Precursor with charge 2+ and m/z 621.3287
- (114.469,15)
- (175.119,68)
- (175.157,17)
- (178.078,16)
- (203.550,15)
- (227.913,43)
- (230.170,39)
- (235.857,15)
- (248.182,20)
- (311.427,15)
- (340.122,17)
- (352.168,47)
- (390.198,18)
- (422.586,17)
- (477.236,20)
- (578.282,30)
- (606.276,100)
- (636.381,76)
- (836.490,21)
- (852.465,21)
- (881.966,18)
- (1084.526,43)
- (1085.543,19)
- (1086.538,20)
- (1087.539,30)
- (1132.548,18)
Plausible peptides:
* [TMT6plex]-C[Carbamidomethyl]SEPPPVAR	95%
Formula: C50[13C]4H89N14[15N]O16S
Calculated monoisotopic mass: 1240.6437 Da
Matched intensity: 48%
Cleavages seen: 4 of 8
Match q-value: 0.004
From protein: Insulin receptor substrate 4 (IRS4, O14654)
Taxon: Homo sapiens
Precursor neutral mass: 1240.643 Da
Residues whose order the peaks leave open: P4-A8
Peak annotations:
- (114.469,15) <none>
- (175.119,68) <y1>
- (175.157,17) <none>
- (178.078,16) <none>
- (203.550,15) <none>
- (227.913,43) <none>
- (230.170,39) <cleaved tag>
- (235.857,15) <none>
- (248.182,20) <none>
- (311.427,15) <none>
- (340.122,17) <none>
- (352.168,47) <none>
- (390.198,18) <b1>
- (422.586,17) <none>
- (477.236,20) <b2>
- (578.282,30) <a3>
- (606.276,100) <b3>
- (636.381,76) <y6>
- (836.490,21) <none>
- (852.465,21) <y8>
- (881.966,18) <none>
- (1084.526,43) <none>
- (1085.543,19) <none>
- (1086.538,20) <none>
- (1087.539,30) <none>
- (1132.548,18) <none>

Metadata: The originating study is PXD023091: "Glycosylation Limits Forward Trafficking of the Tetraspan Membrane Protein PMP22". The sample was sourced from Homo sapiens. Conditions of this sample: strain: HEK293; material: cell lysate; treatment: anti-myc co-immunoprecipitation (PMP22 bait); extract: anti-myc immunoprecipitate; method: TMT 6-plex, MudPIT LC-MS/MS. Digestion: trypsin. Fragmentation technique: HCD.